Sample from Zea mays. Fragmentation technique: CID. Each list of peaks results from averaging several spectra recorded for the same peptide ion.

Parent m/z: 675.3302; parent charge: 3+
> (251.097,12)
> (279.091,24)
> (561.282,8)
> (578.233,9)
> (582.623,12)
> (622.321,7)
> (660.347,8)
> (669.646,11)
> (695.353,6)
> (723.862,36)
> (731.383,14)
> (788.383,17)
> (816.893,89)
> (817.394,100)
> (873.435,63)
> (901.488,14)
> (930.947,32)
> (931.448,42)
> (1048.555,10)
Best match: YDIGEGFGHFGIAVEDVAK [99%]
Modified residues: none | Chemical formula: C93H134N22O29 | Residues whose order the peaks leave open: F7-H9, G11-I12, E15-K19
Ion assignments:
ion	m/z
a2	251.097
b2	279.091
y5	561.282
b5	578.233
y17³⁺	582.623
y6	660.347
precursor-NH3³⁺	669.646
y13²⁺	695.353
y14²⁺	723.862
y7	731.383
y15²⁺	788.383
y16²⁺	816.893
y16²⁺ isotope	817.394
y17²⁺	873.435
y9	901.488
y18²⁺	930.947
y18²⁺ isotope	931.448
y10	1048.555